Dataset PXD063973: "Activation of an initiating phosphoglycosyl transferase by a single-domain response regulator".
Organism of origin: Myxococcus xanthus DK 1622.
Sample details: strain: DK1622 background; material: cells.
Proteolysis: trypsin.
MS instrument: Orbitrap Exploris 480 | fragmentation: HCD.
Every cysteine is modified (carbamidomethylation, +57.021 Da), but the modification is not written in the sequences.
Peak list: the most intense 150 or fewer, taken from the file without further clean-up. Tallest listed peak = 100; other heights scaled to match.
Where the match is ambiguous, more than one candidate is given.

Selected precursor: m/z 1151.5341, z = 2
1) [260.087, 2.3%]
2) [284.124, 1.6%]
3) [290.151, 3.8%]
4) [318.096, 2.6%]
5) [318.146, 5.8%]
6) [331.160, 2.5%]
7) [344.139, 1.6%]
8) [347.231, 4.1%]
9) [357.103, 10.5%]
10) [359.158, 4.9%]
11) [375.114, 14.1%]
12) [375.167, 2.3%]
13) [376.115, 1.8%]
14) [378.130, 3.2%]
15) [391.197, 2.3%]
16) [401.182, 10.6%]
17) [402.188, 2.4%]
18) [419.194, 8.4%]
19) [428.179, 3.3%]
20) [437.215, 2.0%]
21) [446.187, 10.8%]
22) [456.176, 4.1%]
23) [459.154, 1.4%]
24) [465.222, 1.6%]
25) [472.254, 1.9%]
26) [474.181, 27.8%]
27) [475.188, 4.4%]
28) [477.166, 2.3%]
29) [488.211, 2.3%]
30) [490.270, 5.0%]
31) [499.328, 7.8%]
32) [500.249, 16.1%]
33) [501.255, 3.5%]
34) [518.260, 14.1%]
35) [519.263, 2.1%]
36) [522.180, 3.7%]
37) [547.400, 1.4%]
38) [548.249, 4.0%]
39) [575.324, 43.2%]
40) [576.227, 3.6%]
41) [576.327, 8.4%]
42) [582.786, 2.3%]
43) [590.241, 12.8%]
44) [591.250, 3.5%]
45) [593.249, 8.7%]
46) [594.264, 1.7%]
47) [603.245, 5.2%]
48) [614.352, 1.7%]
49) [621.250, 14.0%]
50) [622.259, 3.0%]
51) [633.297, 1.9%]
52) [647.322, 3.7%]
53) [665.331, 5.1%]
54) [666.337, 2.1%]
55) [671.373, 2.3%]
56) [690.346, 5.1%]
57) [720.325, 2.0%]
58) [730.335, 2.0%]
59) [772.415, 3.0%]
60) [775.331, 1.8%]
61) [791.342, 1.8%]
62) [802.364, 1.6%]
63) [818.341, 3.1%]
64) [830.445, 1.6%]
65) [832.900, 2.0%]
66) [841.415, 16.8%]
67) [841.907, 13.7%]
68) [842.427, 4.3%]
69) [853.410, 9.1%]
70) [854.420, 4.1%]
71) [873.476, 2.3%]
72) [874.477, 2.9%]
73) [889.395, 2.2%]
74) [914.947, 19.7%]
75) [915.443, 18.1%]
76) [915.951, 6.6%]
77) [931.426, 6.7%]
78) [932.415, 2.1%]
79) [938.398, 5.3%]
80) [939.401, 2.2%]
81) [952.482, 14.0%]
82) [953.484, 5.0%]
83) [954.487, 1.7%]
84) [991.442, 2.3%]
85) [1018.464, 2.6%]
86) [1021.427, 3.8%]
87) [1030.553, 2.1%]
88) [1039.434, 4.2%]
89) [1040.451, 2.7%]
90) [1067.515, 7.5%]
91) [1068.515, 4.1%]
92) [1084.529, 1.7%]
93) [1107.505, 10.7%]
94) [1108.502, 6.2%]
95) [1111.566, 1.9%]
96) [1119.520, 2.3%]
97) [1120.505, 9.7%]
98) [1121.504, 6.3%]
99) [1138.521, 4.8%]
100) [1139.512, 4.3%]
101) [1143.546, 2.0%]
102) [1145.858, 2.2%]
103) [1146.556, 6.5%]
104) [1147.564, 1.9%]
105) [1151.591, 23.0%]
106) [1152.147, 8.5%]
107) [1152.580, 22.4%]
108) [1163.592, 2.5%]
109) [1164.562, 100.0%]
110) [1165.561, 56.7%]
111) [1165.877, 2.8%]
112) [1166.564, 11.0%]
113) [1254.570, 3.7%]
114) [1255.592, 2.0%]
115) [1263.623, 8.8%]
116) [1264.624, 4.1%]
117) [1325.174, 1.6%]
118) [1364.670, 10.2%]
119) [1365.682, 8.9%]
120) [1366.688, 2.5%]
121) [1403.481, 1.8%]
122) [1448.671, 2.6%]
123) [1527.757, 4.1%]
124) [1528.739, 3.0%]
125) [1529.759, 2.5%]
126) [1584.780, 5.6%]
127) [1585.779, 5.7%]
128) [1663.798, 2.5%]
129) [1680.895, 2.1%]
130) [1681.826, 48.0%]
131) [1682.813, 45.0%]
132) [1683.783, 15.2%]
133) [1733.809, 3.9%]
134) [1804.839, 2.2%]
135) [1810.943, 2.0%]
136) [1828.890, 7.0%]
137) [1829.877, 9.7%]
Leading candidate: DDSGVFPGYTVPN(deam)VYDPMISK [99%]
PTMs: deamidation on N13; Elemental formula: C104H152N22O35S; Mass error: +1.1 ppm; Explained intensity: 63%; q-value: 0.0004; From protein: Propionyl-CoA carboxylase, alpha subunit (pccA, Q1DDA2)
Identified fragments: int. DSG 260.09, b_3 318.10, int. PGY 318.15, y_3 347.23, b_4-H2O 357.10, int. DSGV 359.16, b_4 375.11, b_4 isotope 376.12, int. SGVF 391.20, int. PGYT 419.19, a_5 446.19, b_5-H2O 456.18, b_5 474.18, b_5 isotope 475.19, int. PGYTV 518.26, int. PGYTV isotope 519.26, y_5 575.32, y_5 isotope 576.33, y_10 2+ 582.79, b_6-H2O 603.25, b_6 621.25, b_6 isotope 622.26, y_6 690.35, b_8 775.33, y_15-NH3 2+ 832.90, y_15 2+ 841.42, y_7 853.41, y_7 isotope 854.42, y_16 2+ 914.95, y_16 2+ isotope 915.44, y_16 2+ 2nd isotope 915.95, b_9 938.40, b_9 isotope 939.40, y_8 952.48, y_8 isotope 953.48, y_8 2nd isotope 954.49, b_10-H2O 1021.43, b_10 1039.43, y_9 1067.52, y_9 isotope 1068.52, b_11-H2O 1120.51, b_11-H2O isotope 1121.50, b_11 1138.52, y_10-H2O 1146.56, y_10-H2O isotope 1147.56, y_10 1164.56, y_10 isotope 1165.56, y_10 2nd isotope 1166.56, y_11 1263.62, y_11 isotope 1264.62, y_12 1364.67, y_12 isotope 1365.68, y_12 2nd isotope 1366.69, y_13 1527.76, y_14 1584.78, y_14 isotope 1585.78, y_15-H2O 1663.80, y_15 1681.83, y_16 1828.89